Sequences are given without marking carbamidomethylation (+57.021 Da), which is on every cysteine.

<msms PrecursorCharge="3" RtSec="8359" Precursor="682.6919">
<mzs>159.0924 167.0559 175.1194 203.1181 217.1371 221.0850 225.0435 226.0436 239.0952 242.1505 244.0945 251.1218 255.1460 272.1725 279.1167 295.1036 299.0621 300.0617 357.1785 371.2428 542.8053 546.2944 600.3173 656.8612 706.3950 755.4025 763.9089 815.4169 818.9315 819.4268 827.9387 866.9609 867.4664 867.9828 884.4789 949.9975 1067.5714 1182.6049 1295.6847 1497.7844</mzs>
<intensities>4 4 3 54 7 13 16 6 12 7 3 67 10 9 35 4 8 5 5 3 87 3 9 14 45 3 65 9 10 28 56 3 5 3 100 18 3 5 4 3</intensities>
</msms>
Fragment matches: y1+ (175.1194), y2+ (272.1725), y3+ (371.2428), y7+ (815.4169), y9++ (542.8053), y10++ (600.3173), y11++ (656.8612), y12++ (706.3950), y13++ (763.9089), y14++ (827.9387), y15++ (884.4789), y16++ (949.9975), b2+ (279.1167), y2-NH3+ (255.1460), y9-NH3+ (1067.5714), y10-NH3+ (1182.6049), y11-NH3+ (1295.6847), y13-NH3++ (755.4025), y14-H2O++ (818.9315), y14-NH3++ (819.4268), a2+ (251.1218), LQ internal (242.1505), QD internal (244.0945), LQD internal (357.1785), imm W (159.0924)
Call: FMLQDVLDLRGSNWVPR
Estimated confidence: high
Alternatives: -
Modified residues: none | Molecular formula: C92H144N26O25S | Monoisotopic mass: 2045.0517 Da | Share of listed intensity explained: 80% | From protein: Eukaryotic translation initiation factor 4 gamma 1 (EIF4G1, Q04637) | Neutral mass: 2045.054 Da

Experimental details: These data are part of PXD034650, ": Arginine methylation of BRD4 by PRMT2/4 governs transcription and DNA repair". In terms of species, the sample is from Homo sapiens. Sample details: strain: HEK293T; material: Myc-BRD4 immunoprecipitate gel band; genotype: overexpression of Myc-BRD4. Cleavage enzyme: trypsin. Which instrument and fragmentation? Orbitrap Fusion Lumos and HCD.